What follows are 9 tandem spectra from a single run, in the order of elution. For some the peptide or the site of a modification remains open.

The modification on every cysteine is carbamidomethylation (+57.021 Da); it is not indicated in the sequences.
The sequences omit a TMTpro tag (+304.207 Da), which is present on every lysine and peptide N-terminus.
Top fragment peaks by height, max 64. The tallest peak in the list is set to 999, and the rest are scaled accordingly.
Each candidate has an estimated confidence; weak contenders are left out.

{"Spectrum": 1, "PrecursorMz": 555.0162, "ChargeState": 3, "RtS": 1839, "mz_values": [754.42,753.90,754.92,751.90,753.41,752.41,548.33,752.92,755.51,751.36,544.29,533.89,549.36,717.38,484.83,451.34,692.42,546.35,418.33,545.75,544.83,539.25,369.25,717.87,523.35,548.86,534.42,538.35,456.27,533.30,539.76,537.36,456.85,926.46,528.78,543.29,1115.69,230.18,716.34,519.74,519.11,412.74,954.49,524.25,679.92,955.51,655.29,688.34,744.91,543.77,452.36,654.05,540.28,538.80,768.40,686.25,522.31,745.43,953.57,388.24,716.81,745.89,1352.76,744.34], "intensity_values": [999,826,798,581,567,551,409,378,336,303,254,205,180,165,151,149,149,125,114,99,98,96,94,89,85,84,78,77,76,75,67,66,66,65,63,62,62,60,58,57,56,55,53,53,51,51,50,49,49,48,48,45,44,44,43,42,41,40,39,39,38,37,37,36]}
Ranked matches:
1) KSSGFPK [90%]
Matched intensity: 17%
Precursor neutral mass: 1662.027 Da
Fragment assignments:
* 369.25 = b1++
* 412.74 = b2++
* 451.34 = y1+
* 452.36 = y1+ M+1
* 456.27 = b3++
* 484.83 = b4++
* 548.33 = y2+
* 752.41 = y4+
* 926.46 = y6+
* 1115.69 = b5+

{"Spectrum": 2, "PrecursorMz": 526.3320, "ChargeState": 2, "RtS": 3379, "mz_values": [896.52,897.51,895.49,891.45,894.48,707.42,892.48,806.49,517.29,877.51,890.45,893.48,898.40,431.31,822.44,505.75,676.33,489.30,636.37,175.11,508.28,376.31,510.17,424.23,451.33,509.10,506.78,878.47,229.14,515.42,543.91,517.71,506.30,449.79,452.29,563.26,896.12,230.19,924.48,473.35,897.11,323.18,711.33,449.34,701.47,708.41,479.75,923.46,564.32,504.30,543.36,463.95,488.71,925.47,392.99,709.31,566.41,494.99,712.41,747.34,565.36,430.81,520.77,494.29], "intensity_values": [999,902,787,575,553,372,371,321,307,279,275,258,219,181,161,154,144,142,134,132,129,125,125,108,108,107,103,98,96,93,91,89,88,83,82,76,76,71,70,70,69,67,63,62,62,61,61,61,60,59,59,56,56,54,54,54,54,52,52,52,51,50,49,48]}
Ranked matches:
1) ALFAVAR [85%]
2) something unlisted [15%]
Matched intensity: 22%
Precursor neutral mass: 1050.649 Da
Fragment assignments:
* 175.11 = y1+
* 229.14 = y2-NH3+
* 376.31 = b1+
* 489.30 = b2+
* 517.29 = prec-H2O++
* 563.26 = y5+
* 636.37 = b3+
* 676.33 = y6+
* 707.42 = b4+
* 708.41 = b4+ M+1
* 806.49 = b5+
* 877.51 = b6+
* 878.47 = b6+ M+1

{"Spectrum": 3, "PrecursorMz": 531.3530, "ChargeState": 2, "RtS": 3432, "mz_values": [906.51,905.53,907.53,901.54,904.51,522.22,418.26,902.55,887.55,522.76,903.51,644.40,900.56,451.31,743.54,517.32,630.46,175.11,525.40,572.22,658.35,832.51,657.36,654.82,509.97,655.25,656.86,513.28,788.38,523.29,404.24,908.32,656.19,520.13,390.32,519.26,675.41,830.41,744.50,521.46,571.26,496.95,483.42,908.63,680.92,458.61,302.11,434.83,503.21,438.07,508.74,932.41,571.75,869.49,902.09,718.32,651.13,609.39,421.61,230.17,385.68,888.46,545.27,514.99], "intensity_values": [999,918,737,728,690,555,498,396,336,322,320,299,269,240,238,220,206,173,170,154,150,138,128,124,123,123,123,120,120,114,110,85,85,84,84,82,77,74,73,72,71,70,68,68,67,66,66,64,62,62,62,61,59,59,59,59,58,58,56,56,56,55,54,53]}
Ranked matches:
1) LVILSGR [75%]
2) IVLISGR [10%]
3) something unlisted [15%]
Precursor neutral mass: 1060.691 Da
Fragment assignments for the leading candidate:
* 175.11 = y1+
* 302.11 = y3-NH3+
* 390.32 = a1+
* 418.26 = b1+
* 517.32 = b2+
* 522.22 = prec-H2O++
* 545.27 = y5+
* 630.46 = b3+
* 644.40 = y6+
* 743.54 = b4+
* 744.50 = b4+ M+1
* 869.49 = b6-H2O+
* 887.55 = b6+
* 888.46 = b6+ M+1

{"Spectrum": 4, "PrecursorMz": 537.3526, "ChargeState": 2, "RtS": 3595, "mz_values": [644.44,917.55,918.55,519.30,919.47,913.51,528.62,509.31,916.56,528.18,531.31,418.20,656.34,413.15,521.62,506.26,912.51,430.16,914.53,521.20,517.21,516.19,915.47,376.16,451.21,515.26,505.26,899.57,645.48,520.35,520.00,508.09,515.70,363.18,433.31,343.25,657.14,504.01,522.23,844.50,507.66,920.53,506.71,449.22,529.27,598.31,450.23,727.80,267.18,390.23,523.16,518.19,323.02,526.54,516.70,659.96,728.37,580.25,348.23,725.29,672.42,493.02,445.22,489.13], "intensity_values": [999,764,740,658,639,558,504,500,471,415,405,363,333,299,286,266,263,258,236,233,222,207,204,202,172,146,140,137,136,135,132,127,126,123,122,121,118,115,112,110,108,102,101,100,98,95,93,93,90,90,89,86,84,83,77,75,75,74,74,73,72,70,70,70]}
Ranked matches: not identified
Precursor neutral mass: 1072.691 Da

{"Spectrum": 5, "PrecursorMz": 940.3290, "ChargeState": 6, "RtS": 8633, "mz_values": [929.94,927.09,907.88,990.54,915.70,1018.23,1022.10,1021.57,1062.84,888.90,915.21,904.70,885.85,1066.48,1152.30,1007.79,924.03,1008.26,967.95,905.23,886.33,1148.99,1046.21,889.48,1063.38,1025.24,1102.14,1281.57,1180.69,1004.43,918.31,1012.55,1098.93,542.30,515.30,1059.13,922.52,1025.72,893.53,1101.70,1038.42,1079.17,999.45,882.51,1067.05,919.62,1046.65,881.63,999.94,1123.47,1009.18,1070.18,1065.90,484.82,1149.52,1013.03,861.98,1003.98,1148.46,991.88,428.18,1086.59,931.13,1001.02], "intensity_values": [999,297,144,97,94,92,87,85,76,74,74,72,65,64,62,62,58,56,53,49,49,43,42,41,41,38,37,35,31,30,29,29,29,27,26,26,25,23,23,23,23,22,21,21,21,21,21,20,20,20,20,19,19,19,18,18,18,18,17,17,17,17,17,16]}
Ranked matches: not identified
Precursor neutral mass: 5635.930 Da

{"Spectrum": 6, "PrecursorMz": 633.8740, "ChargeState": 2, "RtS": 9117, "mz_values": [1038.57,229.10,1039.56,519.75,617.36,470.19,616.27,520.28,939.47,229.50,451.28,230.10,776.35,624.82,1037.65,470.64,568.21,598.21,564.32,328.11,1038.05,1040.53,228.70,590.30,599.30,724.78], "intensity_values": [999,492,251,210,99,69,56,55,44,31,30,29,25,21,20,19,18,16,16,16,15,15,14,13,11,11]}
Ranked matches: unknown
Precursor neutral mass: 1265.733 Da

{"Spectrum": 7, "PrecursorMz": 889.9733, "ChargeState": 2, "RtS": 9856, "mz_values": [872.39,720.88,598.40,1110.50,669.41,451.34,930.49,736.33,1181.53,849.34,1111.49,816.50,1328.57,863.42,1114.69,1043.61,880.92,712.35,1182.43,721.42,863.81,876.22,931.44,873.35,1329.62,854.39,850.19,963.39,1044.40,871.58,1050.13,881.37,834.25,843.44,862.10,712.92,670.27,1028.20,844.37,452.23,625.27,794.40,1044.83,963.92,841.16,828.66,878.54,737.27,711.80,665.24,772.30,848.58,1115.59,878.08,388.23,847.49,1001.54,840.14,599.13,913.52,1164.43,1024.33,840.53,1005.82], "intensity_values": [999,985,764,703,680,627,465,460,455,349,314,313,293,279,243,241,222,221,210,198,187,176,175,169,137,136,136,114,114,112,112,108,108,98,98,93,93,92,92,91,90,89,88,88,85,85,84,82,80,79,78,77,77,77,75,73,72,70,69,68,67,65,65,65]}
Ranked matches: unidentified
Precursor neutral mass: 1777.932 Da

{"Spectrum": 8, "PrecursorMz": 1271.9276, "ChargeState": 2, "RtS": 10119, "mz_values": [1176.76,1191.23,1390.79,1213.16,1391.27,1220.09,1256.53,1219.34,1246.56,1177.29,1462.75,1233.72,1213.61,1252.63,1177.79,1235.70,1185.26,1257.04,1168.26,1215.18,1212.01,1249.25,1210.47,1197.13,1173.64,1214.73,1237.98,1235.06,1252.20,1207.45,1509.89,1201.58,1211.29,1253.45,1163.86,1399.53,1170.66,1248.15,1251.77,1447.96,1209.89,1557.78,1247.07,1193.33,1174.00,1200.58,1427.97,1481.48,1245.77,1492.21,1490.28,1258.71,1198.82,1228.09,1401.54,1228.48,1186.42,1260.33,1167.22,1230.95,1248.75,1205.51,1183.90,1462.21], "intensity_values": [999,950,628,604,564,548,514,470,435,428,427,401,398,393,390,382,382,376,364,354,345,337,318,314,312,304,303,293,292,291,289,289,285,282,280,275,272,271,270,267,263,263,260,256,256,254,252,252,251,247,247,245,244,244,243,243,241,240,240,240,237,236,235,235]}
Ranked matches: not identified
Precursor neutral mass: 2541.841 Da

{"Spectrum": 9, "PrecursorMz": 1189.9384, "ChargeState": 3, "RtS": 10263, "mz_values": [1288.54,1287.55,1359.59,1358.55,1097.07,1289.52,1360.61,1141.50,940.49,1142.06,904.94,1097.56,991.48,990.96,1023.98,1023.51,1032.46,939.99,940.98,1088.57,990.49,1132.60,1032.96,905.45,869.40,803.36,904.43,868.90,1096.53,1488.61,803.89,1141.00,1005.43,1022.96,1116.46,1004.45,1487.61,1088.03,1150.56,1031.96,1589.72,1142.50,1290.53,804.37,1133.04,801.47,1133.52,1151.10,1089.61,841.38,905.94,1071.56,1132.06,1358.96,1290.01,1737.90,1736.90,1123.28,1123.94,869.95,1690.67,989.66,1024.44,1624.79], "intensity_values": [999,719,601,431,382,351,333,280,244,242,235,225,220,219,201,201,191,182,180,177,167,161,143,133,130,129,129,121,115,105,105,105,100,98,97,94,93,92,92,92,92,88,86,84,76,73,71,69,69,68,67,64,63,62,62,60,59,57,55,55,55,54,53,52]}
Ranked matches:
1) ALALGASTVMM[+15.9949]GSLLAATTEAPGEYFFSDGIR [50%]
2) ALALGASTVM[+15.9949]MGSLLAATTEAPGEYFFSDGIR [40%]
Precursor neutral mass: 3566.793 Da
Fragment assignments for the leading candidate:
* 801.47 = b6+
* 841.38 = y7+
* 904.94 = b16++
* 940.49 = b17++
* 989.66 = b8+
* 990.96 = b18++
* 1004.45 = y8+
* 1031.96 = b19-H2O++
* 1088.57 = b9+
* 1089.61 = b9+ M+1
* 1096.53 = b20-H2O++
* 1116.46 = y9-NH3+
* 1132.06 = b21-H2O++
* 1141.50 = b21++
* 1287.55 = y11+
* 1290.01 = y24++
* 1358.55 = y12+
* 1487.61 = y13+
* 1488.61 = y13+ M+1
* 1736.90 = b15+
* 1737.90 = b15+ M+1

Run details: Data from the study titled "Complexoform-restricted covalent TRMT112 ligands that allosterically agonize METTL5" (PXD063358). The sample was obtained from Homo sapiens. Digest: trypsin. Fragmentation type: CID. Fragment tolerance: 0.5 m/z.